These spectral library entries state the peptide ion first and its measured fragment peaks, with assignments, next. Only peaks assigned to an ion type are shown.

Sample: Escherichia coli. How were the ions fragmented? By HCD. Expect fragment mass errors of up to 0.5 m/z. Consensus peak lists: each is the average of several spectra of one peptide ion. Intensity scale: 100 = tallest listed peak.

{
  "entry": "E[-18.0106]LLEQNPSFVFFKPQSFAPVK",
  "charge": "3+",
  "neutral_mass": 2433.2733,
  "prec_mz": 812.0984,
  "mzs": [129.2,147.1,338.2,343.2,467.2,578.3,648.8,698.2,708.5,709.5,815.2,863.7,873.6,874.6,920.8,1001.6,1049.2,1148.7,1295.8,1296.8,1394.9],
  "intensities": [18,15,22,24,20,11,21,27,10,15,19,100,43,17,35,21,22,20,34,16,12],
  "ann": ["y(1)-H2O","y(1)","b(3)","y(3)","b(4)","b(5)-NH3","y(11)++","y(12)++","b(12)-H2O++","b(6)","y(14)++","y(15)++","y(8)","y(8) M+1","y(16)++","y(9)","y(18)++","y(10)","y(11)","y(11) M+1","y(12)"]
}
Assignment confidence: firm, 99%

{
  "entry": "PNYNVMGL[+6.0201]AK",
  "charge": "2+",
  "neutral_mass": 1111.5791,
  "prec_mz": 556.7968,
  "mzs": [212.1,337.2,347.2,375.2,377.2,394.3,395.3,472.2,473.3,489.2,525.4,526.3,571.3,588.4,624.4,625.4,738.5,739.5,759.3,776.4,901.6,902.5,998.5,1015.6,1016.6],
  "intensities": [94,12,7,27,14,54,6,26,8,23,79,17,12,20,38,9,52,7,12,13,100,31,26,93,41],
  "ann": ["b(2)","y(3)","a(3)","b(3)","y(4)-NH3","y(4)","y(4) M+1","b(4)-NH3","b(4)-NH3 M+1","b(4)","y(5)","y(5) M+1","b(5)-NH3","b(5)","y(6)","y(6) M+1","y(7)","y(7) M+1","b(7)-NH3","b(7)","y(8)","y(8) M+1","y(9)-NH3","y(9)","y(9) M+1"]
}
Assignment confidence: firm, 99%

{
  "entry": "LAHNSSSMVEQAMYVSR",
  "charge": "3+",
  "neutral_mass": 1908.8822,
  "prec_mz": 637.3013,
  "mzs": [262.2,361.2,523.3,524.3,655.4,656.4,680.4,697.4,726.4,727.3,800.4,828.4,829.4,837.4,854.4,855.4,910.4,927.5,983.5,984.5,1056.5],
  "intensities": [30,35,8,76,100,30,18,29,89,41,7,69,26,17,46,25,6,39,51,30,20],
  "ann": ["y(2)","y(3)","b(5)","y(4)","y(5)","y(5) M+1","b(7)-NH3","b(7)","y(6)","y(6) M+1","a(8)","b(8)","b(8) M+1","y(7)-NH3","y(7)","y(7) M+1","b(9)-NH3","b(9)","y(8)","y(8) M+1","b(10)"]
}
Assignment confidence: firm, 99%